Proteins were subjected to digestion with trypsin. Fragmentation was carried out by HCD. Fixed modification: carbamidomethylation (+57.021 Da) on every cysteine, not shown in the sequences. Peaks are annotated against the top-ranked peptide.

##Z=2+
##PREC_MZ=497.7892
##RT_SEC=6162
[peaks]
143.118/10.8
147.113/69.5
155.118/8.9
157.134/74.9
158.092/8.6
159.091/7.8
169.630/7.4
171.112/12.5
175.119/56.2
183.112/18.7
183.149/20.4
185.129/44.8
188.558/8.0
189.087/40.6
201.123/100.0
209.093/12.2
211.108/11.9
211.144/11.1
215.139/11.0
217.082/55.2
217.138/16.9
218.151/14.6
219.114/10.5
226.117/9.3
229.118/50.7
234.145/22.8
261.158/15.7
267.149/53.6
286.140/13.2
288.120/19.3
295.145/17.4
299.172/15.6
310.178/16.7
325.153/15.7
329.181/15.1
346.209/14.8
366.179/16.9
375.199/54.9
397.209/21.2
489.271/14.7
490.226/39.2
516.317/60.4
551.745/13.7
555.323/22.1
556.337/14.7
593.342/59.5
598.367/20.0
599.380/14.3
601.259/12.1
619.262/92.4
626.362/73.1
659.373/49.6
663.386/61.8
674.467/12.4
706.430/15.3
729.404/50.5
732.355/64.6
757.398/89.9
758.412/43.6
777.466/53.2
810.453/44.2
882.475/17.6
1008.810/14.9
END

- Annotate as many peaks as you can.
  147.113: y1+, 157.134: a2+, 185.129: b2+, 201.123: y2-NH3+, 218.151: y2+, 299.172: int. AVQ, 329.181: y3-NH3+, 346.209: y3+, 366.179: int. AFF, 489.271: precursor-NH3++, 516.317: y5+, 663.386: y6+, 810.453: y7+

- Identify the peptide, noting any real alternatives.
  LAFFAVQAK
Match confidence: secure
Likely also present: DRIGLAMIEDAER, 3+, precursor 496.92. Ions: 175.119: y1+, 375.199: y3+, 490.226: y4+, 555.323: b5+, 626.362: b6+, 732.355: y6+